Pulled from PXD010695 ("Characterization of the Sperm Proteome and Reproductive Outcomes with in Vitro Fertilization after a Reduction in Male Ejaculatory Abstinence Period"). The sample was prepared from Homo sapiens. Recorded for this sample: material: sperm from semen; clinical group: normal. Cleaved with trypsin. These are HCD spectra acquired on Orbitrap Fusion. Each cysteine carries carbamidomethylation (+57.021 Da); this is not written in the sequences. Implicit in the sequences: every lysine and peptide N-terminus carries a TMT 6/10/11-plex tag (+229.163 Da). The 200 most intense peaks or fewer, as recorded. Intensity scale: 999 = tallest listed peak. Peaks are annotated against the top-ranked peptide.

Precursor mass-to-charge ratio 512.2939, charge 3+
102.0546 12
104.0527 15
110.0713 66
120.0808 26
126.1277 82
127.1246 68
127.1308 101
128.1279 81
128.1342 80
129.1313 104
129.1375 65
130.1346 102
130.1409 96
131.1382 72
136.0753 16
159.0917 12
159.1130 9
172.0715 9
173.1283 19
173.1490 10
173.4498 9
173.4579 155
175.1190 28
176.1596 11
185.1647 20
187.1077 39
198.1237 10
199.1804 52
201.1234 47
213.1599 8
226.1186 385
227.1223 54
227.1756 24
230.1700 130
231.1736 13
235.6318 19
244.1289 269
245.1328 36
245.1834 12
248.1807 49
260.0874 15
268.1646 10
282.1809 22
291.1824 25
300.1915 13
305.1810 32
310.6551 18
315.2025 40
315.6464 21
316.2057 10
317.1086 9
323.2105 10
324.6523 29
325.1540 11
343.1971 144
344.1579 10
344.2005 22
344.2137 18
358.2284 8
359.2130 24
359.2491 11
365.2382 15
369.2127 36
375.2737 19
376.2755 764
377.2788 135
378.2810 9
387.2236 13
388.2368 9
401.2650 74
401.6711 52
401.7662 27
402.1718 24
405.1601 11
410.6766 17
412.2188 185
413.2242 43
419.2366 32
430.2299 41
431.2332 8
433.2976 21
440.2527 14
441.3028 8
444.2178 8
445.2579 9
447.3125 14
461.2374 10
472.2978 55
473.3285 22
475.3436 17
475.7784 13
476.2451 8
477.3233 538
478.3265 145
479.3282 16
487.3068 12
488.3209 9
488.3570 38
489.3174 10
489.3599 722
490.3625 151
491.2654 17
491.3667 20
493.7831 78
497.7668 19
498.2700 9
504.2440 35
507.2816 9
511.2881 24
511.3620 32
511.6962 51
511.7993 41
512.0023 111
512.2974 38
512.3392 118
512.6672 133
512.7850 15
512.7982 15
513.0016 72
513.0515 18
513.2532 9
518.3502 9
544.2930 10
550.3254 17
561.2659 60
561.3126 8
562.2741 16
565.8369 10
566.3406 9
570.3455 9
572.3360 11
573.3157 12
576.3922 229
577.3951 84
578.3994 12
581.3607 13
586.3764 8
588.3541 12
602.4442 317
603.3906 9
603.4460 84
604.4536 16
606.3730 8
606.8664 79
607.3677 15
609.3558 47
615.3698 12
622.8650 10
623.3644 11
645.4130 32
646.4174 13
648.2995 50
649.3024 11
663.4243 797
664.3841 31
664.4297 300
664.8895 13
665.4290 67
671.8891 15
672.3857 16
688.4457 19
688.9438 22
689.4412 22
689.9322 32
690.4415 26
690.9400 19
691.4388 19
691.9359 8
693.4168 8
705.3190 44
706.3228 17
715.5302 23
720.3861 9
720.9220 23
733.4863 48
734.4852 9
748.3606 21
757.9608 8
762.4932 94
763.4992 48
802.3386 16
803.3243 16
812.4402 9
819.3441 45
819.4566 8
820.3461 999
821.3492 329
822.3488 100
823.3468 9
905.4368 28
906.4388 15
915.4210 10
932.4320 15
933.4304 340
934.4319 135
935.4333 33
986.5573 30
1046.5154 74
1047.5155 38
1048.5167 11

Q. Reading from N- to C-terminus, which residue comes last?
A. K, that is, lysine.

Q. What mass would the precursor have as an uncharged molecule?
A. Subtract 1.00728 from the m/z and multiply the result by 3: 1533.860 Da.

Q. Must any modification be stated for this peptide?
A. Nope.

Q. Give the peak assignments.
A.
mz,ion
376.2755,y1
489.3599,y2
245.1834,y2²⁺
602.4442,y3
715.5302,y4
344.2137,b1
504.2440,b2
561.2659,b3
648.2995,b4
705.3190,b5
820.3461,b6
933.4304,b7
1046.5154,b8
359.2491,y1-NH3
802.3386,b6-H2O
803.3243,b6-NH3
915.4210,b7-H2O
476.2451,a2
905.4368,a7
512.2974,prec³⁺
199.1804,internal IL-CO
227.1756,internal IL
260.0874,internal SGD
317.1086,internal GSGD
230.1700,tag ion
126.1277,tag reporter
127.1246,tag reporter
127.1308,tag reporter
128.1279,tag reporter
128.1342,tag reporter
129.1313,tag reporter
129.1375,tag reporter
130.1346,tag reporter
130.1409,tag reporter
131.1382,tag reporter
231.1736,tag ion 13C
377.2788,y1 13C
378.2810,y1 13C2
490.3625,y2 13C
491.3667,y2 13C2
562.2741,b3 13C
603.4460,y3 13C
604.4536,y3 13C2
649.3024,b4 13C
706.3228,b5 13C
821.3492,b6 13C
822.3488,b6 13C2
823.3468,b6 13C3
906.4388,a7 13C
934.4319,b7 13C
935.4333,b7 13C2
1047.5155,b8 13C
1048.5167,b8 13C2

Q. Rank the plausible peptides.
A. NCGSGDILLK
ID confidence: 99%

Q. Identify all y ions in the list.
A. y1, y2, y3 and y4.

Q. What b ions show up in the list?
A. b1, b2, b3, b4, b5, b6, b7 and b8.

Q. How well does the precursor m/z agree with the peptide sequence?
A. By calculation the m/z is 512.2936, which means an error of +0.5 ppm.